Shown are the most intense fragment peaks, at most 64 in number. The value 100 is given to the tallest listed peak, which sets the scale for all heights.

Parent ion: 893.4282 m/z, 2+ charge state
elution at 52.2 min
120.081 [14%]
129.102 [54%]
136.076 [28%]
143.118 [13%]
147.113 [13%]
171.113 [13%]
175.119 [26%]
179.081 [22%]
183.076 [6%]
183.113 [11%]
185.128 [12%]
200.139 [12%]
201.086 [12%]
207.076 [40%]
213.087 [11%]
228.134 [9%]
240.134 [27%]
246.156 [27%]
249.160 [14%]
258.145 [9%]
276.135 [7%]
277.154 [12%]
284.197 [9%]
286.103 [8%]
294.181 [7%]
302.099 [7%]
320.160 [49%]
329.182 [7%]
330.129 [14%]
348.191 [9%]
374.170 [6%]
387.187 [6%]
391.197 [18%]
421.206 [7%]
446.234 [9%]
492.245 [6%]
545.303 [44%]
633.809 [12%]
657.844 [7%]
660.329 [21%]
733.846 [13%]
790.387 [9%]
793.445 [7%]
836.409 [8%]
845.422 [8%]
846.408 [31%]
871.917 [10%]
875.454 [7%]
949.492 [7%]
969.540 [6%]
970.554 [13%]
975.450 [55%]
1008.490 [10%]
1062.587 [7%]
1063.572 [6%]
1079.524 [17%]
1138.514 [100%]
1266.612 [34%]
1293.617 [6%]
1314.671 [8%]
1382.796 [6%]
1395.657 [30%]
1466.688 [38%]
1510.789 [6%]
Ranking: {"(+43.01)-YLAEKYEWDVAEAR": 0.99}
Bonds covered: 12 of 13 | Stretches of unproven order: A11-E12
Fragment assignments:
120.081 [14%] [n/a]
129.102 [54%] [n/a]
136.076 [28%] [Imm-Y]
143.118 [13%] [VA-CO internal]
147.113 [13%] [n/a]
171.113 [13%] [VA internal]
175.119 [26%] [y1]
179.081 [22%] [a1]
183.076 [6%] [AE-H2O internal]
183.113 [11%] [n/a]
185.128 [12%] [LA internal]
200.139 [12%] [n/a]
201.086 [12%] [AE internal]
207.076 [40%] [b1]
213.087 [11%] [n/a]
228.134 [9%] [n/a]
240.134 [27%] [EK-H2O internal]
246.156 [27%] [y2]
249.160 [14%] [n/a]
258.145 [9%] [EK internal]
276.135 [7%] [n/a]
277.154 [12%] [n/a]
284.197 [9%] [n/a]
286.103 [8%] [n/a]
294.181 [7%] [n/a]
302.099 [7%] [n/a]
320.160 [49%] [b2]
329.182 [7%] [AEK internal]
330.129 [14%] [n/a]
348.191 [9%] [n/a]
374.170 [6%] [n/a]
387.187 [6%] [n/a]
391.197 [18%] [b3]
421.206 [7%] [EKY internal]
446.234 [9%] [y4]
492.245 [6%] [AEKY internal]
545.303 [44%] [y5]
633.809 [12%] [y10^2]
657.844 [7%] [n/a]
660.329 [21%] [y6]
733.846 [13%] [y12^2]
790.387 [9%] [y13^2]
793.445 [7%] [n/a]
836.409 [8%] [n/a]
845.422 [8%] [n/a]
846.408 [31%] [y7]
871.917 [10%] [n/a]
875.454 [7%] [n/a]
949.492 [7%] [n/a]
969.540 [6%] [n/a]
970.554 [13%] [n/a]
975.450 [55%] [y8]
1008.490 [10%] [n/a]
1062.587 [7%] [n/a]
1063.572 [6%] [n/a]
1079.524 [17%] [n/a]
1138.514 [100%] [y9]
1266.612 [34%] [y10]
1293.617 [6%] [n/a]
1314.671 [8%] [n/a]
1382.796 [6%] [n/a]
1395.657 [30%] [y11]
1466.688 [38%] [y12]
1510.789 [6%] [n/a]

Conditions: Material from Homo sapiens was analysed. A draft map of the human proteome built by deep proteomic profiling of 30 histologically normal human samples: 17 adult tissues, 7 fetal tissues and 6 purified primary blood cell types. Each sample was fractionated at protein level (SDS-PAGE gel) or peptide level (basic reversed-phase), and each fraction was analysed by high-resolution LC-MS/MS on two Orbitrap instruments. The peptides result from digestion with trypsin. Ion dissociation was performed by HCD.